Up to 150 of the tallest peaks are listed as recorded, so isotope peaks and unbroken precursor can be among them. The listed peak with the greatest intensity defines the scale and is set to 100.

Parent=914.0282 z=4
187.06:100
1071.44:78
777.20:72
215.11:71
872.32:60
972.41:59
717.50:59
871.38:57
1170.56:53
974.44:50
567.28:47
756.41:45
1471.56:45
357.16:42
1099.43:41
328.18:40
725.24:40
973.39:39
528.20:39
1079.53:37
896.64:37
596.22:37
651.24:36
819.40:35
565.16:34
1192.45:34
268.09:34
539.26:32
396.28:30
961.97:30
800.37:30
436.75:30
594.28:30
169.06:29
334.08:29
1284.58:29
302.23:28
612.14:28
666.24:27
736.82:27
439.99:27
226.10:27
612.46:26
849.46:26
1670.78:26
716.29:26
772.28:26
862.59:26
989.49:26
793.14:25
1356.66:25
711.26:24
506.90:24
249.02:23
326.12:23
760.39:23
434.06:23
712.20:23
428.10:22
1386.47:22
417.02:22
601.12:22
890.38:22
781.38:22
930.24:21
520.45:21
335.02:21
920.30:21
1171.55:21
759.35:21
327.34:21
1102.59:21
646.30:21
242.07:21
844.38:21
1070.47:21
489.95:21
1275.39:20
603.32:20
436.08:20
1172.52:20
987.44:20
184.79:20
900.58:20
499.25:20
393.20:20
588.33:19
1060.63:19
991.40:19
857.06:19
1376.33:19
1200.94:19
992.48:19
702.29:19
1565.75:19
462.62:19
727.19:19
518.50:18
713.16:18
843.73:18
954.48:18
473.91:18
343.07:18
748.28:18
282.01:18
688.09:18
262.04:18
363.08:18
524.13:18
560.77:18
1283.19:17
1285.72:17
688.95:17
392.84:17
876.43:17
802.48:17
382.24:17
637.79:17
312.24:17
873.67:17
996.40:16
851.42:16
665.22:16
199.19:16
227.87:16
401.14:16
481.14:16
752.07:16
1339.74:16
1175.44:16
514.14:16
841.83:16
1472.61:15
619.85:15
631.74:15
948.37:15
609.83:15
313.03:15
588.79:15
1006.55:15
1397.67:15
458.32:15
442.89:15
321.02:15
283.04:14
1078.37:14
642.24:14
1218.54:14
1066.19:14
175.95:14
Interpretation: TLLAPLPIVQEVIINAAQGNSLNLVVTPQSDALIK [fairly high]
Mods: none
Molecular formula: C165H282N42O50
Theoretical neutral mass: 3652.0815 Da
Intensity explained: 16%
Bonds covered: 9 of 34
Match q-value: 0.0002
Organism: Trichodesmium erythraeum
Precursor neutral mass: 3652.084 Da
Ion assignments: [(646.30, "y6"), (871.38, "y8"), (972.41, "y9"), (1071.44, "y10"), (1170.56, "y11"), (1397.67, "y13"), (215.11, "b2"), (328.18, "b3"), (819.40, "b8"), (242.07, "y2-H2O"), (187.06, "a2"), (973.39, "y9 iso1"), (1171.55, "y11 iso1")]

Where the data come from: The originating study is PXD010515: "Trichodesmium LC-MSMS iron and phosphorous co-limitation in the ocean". Organism: Trichodesmium erythraeum IMS101. Recorded for this sample: strain: IMS101. Protease used: trypsin. The spectra were recorded on Orbitrap Fusion. Fragment masses are of low resolution, good to about 0.5 m/z.